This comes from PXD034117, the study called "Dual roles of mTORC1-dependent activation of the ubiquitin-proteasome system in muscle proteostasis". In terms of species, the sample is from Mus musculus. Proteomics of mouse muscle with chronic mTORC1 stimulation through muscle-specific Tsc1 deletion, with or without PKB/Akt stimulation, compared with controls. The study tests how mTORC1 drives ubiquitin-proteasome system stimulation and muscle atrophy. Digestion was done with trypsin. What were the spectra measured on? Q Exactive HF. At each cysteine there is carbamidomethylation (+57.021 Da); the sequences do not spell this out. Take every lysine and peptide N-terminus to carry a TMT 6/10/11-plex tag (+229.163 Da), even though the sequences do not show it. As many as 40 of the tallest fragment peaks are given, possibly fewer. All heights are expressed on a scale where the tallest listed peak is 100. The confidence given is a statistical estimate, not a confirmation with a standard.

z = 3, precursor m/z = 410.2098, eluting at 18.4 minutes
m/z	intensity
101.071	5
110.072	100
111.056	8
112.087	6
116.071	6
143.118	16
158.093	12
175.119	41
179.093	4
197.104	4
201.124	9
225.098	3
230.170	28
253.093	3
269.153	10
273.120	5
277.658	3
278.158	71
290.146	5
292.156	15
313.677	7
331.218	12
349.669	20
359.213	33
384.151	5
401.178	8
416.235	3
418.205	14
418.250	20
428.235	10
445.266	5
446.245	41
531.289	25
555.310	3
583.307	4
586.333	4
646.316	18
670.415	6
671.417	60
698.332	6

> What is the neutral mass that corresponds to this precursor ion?
With 1.00728 as the proton mass, (m/z − 1.00728) × 3 = 1227.608 Da.

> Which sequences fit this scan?
#1 ESHDLQDR (99%)

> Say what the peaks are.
{"101.071": "imm(Q)", "110.072": "imm(H)", "112.087": "imm(R-17)", "158.093": "y1-17", "175.119": "y1", "197.104": "internal SH-28", "225.098": "internal SH", "230.170": "tag ion", "253.093": "internal HD", "273.120": "y2-17", "290.146": "y2", "292.156": "b3^2", "331.218": "a1", "349.669": "b4^2", "359.213": "b1", "401.178": "y3-17", "418.205": "y3", "418.250": "a2", "428.235": "b2-18", "446.245": "b2", "531.289": "y4", "555.310": "a3", "583.307": "b3", "646.316": "y5", "698.332": "b4"}